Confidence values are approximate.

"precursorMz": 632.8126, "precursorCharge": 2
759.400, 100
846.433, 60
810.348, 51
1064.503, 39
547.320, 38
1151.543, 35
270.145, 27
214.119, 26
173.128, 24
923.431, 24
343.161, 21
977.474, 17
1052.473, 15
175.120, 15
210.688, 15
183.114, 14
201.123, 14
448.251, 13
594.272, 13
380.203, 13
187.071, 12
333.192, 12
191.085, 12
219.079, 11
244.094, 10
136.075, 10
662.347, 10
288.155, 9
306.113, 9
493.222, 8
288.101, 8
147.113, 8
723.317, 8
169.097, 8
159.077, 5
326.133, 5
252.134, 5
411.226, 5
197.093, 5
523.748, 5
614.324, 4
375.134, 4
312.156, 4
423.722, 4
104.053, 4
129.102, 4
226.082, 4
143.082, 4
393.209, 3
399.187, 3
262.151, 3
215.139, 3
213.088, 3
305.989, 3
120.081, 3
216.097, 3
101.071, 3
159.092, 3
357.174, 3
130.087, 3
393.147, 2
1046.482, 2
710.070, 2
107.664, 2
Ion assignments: 175.120 y1, 262.151 y2, 448.251 y4, 547.320 y5, 662.347 y6, 759.400 y7, 380.203 y7²⁺, 846.433 y8, 423.722 y8²⁺, 977.474 y9, 1064.503 y10, 1151.543 y11, 201.123 b2, 288.155 b3, 523.748 y10-H2O²⁺, 183.114 b2-H2O, 270.145 b3-H2O, 173.128 a2, 191.085 internal SM-CO, 213.088 internal PD, 219.079 internal SM, 288.101 internal SSM-H2O, 306.113 internal SSM, 312.156 internal PDV, 393.147 internal SSMS, 399.187 internal SPDV, 104.053 imm. M
First choice: ISSMSPDVSVSR 99%
Molecular formula: C51H89N15O20S; Calculated mass: 1263.6129 Da; Precursor error: -1.8 ppm; Intensity explained: 61%; Backbone bonds with an ion: 10 of 11; Source protein: Lon protease (lon, Q180E4); Residues: 287-298; Protein's organism: Clostridioides difficile; Neutral mass: 1263.611 Da
Probable co-eluting peptide: VNEISETC[+57.0215]WK (2+, m/z 633.29): 147.113 y1, 214.119 b2, 333.192 y2, 343.161 b3, 493.222 y3, 594.272 y4, 723.317 y5, 810.348 y6, 923.431 y7, 1052.473 y8

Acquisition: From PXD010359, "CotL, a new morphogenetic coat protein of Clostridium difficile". Biological source: Clostridioides difficile 630. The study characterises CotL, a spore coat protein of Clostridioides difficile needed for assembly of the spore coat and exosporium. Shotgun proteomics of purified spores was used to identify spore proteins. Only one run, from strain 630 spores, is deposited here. Conditions of this sample: strain: 630; material: spores; extract: total spore proteins, urea 8 M. The proteins underwent trypsin digestion. The instrument was Q Exactive HF, and the fragmentation method was HCD.